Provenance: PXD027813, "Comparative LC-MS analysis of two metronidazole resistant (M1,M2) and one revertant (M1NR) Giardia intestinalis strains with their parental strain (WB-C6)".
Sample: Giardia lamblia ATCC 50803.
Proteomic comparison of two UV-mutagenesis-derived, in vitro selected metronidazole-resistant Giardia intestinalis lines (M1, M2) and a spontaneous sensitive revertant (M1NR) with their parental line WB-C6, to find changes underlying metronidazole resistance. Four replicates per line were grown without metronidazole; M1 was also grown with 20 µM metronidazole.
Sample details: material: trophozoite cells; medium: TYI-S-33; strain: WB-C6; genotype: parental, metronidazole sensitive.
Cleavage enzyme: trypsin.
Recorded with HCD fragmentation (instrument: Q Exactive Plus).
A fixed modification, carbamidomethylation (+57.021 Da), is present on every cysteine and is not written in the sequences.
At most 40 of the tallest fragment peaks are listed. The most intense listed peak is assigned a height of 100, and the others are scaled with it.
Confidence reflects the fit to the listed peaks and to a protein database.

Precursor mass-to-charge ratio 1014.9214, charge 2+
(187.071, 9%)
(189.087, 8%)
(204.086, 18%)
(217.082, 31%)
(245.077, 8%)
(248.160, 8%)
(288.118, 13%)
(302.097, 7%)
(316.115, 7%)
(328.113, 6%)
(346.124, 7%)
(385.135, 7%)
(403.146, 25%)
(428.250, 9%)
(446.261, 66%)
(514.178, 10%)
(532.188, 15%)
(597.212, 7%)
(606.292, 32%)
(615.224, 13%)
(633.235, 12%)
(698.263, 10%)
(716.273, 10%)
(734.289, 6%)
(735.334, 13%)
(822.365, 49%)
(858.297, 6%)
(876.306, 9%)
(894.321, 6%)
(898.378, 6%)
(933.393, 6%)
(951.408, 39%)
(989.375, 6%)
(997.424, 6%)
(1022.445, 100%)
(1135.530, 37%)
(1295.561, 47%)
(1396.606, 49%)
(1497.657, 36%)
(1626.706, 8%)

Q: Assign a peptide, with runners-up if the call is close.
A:
1. TDADETTCIAESECPTTK, 99%

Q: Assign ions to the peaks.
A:
- 248.16: y2
- 446.26: y4
- 606.29: y5
- 735.33: y6
- 822.37: y7
- 951.41: y8
- 1022.45: y9
- 1135.53: y10
- 1295.56: y11
- 1396.61: y12
- 1497.66: y13
- 1626.71: y14
- 217.08: b2
- 288.12: b3
- 403.15: b4
- 532.19: b5
- 633.24: b6
- 734.29: b7
- 894.32: b8
- 428.25: y4-H2O
- 933.39: y8-H2O
- 898.38: y16-NH3^2
- 385.14: b4-H2O
- 514.18: b5-H2O
- 615.22: b6-H2O
- 716.27: b7-H2O
- 876.31: b8-H2O
- 189.09: a2
- 187.07: internal DA
- 245.08: internal DE
- 302.10: internal DAD
- 316.12: internal ADE
- 328.11: internal DET-H2O
- 346.12: internal DET

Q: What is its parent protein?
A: VSP (GL50803_0050379, A0A644EY08, Giardia intestinalis), residues 187 to 204.

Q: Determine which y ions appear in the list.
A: y2, y4, y5, y6, y7, y8, y9, y10, y11, y12, y13 and y14.